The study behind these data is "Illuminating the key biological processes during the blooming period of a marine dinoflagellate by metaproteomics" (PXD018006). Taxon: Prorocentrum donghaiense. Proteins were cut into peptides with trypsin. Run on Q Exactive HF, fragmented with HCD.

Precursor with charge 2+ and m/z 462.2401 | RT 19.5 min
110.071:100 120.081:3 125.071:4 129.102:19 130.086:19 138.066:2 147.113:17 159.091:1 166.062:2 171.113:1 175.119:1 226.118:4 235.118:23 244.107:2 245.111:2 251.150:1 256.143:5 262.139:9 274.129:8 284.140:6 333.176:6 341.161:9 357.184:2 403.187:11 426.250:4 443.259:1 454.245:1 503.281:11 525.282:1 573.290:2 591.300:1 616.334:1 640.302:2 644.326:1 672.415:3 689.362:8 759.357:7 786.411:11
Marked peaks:
110.071 → imm H
129.102 → y1-H2O
130.086 → y1-NH3
147.113 → y1
159.091 → imm W
171.113 → int GI
235.118 → b2
244.107 → int WG
245.111 → y2-NH3
256.143 → int PW-CO
262.139 → y2
284.140 → int PW
333.176 → y3
341.161 → int PWG
403.187 → b3-H2O
454.245 → int PWGI
503.281 → y5
525.282 → int PWGIA
573.290 → b5-H2O
591.300 → b5
644.326 → b6-H2O
689.362 → y6
759.357 → b7-H2O
786.411 → y7
Sequences that fit:
#1 HPWGIADK [99%]
Monoisotopic mass: 922.4661 Da; Precursor error: -0.5 ppm; Explained intensity: 88%; Neutral mass: 922.466 Da